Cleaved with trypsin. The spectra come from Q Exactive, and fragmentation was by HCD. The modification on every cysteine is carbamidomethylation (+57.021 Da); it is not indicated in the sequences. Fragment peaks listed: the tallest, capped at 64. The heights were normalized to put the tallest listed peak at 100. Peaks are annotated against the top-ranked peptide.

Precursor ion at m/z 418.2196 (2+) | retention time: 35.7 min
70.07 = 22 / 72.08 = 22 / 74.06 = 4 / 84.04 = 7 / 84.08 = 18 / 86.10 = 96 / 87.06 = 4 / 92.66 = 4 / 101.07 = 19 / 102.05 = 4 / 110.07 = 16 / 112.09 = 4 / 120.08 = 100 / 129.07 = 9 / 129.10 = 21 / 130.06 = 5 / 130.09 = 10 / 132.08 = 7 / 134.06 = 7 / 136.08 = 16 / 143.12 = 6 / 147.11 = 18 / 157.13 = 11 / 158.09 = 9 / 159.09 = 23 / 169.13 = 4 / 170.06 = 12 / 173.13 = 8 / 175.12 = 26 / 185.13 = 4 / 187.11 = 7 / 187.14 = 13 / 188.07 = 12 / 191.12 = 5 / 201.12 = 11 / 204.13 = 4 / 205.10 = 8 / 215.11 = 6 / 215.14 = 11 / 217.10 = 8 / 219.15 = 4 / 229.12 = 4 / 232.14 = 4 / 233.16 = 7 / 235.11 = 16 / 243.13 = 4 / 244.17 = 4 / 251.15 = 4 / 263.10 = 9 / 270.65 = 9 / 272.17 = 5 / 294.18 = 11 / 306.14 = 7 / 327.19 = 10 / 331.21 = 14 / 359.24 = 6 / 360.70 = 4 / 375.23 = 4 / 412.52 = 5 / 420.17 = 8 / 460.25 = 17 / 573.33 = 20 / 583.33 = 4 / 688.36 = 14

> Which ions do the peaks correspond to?
| m/z | ion |
|---|---|
| 175.12 | y1 +R |
| 232.14 | y2 +G |
| 331.21 | y3 +V |
| 460.25 | y4 +E |
| 573.33 | y5 +I |
| 688.36 | y6 +D |
| 263.10 | b2 +FD |
| 158.09 | y1-NH3 |
| 215.11 | y2-NH3 |
| 235.11 | a2 |
| 201.12 | int DI-CO |
| 215.14 | int IE-CO |
| 229.12 | int DI |
| 243.13 | int IE |
| 72.08 | V immonium |
| 84.04 | E-H2O immonium |
| 86.10 | L/I immonium |
| 102.05 | E immonium |
| 112.09 | R-NH3 immonium |
| 120.08 | F immonium |

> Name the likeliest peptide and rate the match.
{"FDIEVGR": "almost certain, 99%"}

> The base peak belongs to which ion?
m/z: 120.08 | Ion: F immonium | Description: the immonium ion of phenylalanine